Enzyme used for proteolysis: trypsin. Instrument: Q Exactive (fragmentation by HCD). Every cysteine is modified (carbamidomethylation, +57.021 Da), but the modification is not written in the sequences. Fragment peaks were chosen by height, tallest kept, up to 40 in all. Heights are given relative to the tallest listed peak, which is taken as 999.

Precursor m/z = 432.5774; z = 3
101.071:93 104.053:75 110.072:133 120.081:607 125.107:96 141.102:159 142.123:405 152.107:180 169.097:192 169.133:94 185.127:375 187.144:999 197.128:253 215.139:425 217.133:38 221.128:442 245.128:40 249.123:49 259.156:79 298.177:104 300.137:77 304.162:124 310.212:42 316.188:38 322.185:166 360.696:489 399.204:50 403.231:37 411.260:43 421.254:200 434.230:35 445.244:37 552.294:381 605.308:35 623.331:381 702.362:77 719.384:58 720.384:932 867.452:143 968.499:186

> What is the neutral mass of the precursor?
1294.710 Da; that is (m/z − 1.00728) times 3.

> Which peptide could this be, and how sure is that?
LTITFPAMVHR(+10)
Reliability: firm

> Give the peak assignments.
{"immonium M": 104.053, "immonium H": 110.072, "immonium F": 120.081, "int PA-CO": 141.102, "int PA": 169.097, "y1": 185.127, "a2": 187.144, "b2-H2O": 197.128, "b2": 215.139, "int FP-CO": 217.133, "int TF-CO": 221.128, "int FP": 245.128, "int TF": 249.123, "int TIT-H2O": 298.177, "int PAM": 300.137, "b3-H2O": 310.212, "int TIT": 316.188, "y2": 322.185, "y6++": 360.696, "int PAMV": 399.204, "b4-H2O": 411.260, "y3": 421.254, "y7++": 434.230, "y4": 552.294, "y5": 623.331, "y6": 720.384, "y7": 867.452, "y8": 968.499}

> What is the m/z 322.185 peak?
The signal at m/z 322.185 corresponds to y2, namely the last 2 residues (HR), charge 1+.